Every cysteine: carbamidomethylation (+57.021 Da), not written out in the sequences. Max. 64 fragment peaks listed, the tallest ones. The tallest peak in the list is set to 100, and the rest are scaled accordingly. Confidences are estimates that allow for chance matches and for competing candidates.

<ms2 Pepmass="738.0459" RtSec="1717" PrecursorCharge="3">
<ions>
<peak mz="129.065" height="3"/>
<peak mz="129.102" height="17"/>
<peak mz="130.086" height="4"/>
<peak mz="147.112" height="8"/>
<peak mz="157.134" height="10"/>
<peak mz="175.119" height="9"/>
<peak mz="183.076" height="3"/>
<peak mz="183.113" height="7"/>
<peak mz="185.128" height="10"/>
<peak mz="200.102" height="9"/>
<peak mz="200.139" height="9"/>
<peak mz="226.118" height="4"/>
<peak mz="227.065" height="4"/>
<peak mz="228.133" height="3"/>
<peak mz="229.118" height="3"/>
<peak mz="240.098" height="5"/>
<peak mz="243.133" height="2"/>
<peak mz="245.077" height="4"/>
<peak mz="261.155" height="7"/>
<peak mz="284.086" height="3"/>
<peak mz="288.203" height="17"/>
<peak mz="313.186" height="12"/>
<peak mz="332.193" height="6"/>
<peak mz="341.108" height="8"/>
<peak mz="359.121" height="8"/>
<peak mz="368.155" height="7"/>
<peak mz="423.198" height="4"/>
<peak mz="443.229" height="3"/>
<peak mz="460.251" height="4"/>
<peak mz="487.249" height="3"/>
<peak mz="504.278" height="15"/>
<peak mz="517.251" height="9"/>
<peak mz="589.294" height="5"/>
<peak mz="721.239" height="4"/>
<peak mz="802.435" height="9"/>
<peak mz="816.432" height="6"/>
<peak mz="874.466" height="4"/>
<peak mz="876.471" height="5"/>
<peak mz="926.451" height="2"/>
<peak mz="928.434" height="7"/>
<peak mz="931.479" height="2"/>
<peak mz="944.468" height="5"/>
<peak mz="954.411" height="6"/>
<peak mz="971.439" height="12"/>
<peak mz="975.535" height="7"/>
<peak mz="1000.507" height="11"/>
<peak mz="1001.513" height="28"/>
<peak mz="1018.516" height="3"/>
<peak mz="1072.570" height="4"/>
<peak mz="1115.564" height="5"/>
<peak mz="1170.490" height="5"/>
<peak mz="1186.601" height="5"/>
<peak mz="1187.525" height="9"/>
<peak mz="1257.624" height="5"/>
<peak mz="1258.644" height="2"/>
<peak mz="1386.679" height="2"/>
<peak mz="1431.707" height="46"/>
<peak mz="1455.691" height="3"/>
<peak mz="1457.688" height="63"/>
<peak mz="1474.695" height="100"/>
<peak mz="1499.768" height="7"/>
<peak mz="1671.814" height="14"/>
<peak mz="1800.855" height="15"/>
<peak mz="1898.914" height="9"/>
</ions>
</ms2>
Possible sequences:
- LAQVEGDLEANKQNLEQANK | secure, 99%
Formula: C92H154N28O35 | Intensity explained: 23% | Cleavages seen: 15 of 19 | Source protein: Tropomyosin-1 (408414, A0A7M7GLV1) | Protein positions: 50-69 | Neutral mass: 2211.116 Da | Stretches of unproven order: L1-A2, G6-D7, E9-A10, N14-L15
Labelled peaks: y1-H2O 129.102; y1-NH3 130.086; y1 147.112; a2 157.134; b2 185.128; y2 261.155; b3 313.186; y3 332.193; y4-NH3 443.229; y4 460.251; y5 589.294; y7 816.432; y8-H2O 926.451; y8 944.468; y9 1072.570; y10 1186.601; y12 1386.679; y13 1499.768; y15 1671.814; y16 1800.855

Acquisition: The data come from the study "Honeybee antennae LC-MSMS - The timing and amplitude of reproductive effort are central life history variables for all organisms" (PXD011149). organism=Apis mellifera. The proteins had been digested by trypsin. Instrument for these spectra: Q Exactive.